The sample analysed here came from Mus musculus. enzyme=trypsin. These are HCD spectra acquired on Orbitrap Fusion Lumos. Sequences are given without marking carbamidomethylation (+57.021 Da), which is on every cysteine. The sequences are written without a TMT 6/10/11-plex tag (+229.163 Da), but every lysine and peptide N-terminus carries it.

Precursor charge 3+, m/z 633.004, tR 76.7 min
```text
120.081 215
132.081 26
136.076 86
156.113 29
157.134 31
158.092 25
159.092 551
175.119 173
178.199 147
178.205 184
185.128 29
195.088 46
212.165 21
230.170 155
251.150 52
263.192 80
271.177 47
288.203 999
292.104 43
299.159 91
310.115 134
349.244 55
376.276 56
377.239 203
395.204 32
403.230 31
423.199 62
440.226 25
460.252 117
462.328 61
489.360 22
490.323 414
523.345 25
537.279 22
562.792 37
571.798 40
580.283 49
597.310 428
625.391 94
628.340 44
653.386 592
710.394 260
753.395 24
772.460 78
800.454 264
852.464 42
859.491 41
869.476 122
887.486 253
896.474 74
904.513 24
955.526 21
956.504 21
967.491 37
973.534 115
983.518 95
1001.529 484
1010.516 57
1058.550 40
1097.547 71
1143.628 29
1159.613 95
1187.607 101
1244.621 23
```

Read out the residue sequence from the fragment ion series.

The 3+ precursor ion, m/z 633.004, has neutral mass 1895.990 Da.

y fragments, read from the C-terminus, starting with one water and one proton (19.018):
y1 175.119: +156.101 = R
y2 288.203: +113.084 = L/I
y3 403.230: +115.027 = D
y4 460.252: +57.022 = G
y5 597.310: +137.058 = H
y6 710.394: +113.084 = L/I
y7 896.474: +186.080 = W
y8 1010.516: +114.042 = N
y9 1097.547: +87.031 = S
y10 1244.621: +147.074 = F
What remains between the final y ion and the whole peptide (MH+)? 652.38 = an unassigned stretch

b ladder, starting at 1.007 for a proton, read from the N-terminus:
b1 377.239: +376.232 = F with the terminal +229.16
b2 490.323: +113.084 = L/I
b3 653.386: +163.063 = Y
b4 800.454: +147.068 = F
b5 887.486: +87.032 = S
b6 1001.529: +114.043 = N
b7 1187.607: +186.078 = W

Matched peptide: FLYFSNWLHGDIR. Calculated mass: 1895.989 Da. Caveat: nothing in these steps tells L from I.

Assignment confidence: 99%
Peak annotations: 288.20 = y2, 653.39 = b3, 159.09 = immonium W, 1001.53 = b6, 597.31 = y5, 490.32 = b2, 800.45 = b4, 710.39 = y6, 887.49 = b5, 120.08 = immonium F, 377.24 = b1, 175.12 = y1, 230.17 = intact tag, 310.12 = internal HGD, 869.48 = b5-H2O, 460.25 = y4, 973.53 = a6, 1187.61 = b7, 1159.61 = a7, 983.52 = b6-H2O, 625.39 = a3, 299.16 = y5++, 136.08 = immonium Y, 772.46 = a4, 896.47 = y7, 1097.55 = y9, 423.20 = internal LHGD, 462.33 = a2, 1010.52 = y8, 349.24 = a1, 251.15 = internal LH, 580.28 = y5-NH3, 271.18 = y2-NH3, 195.09 = internal HG, 859.49 = a5, 403.23 = y3, 440.23 = y7-NH3++, 158.09 = y1-NH3, 1244.62 = y10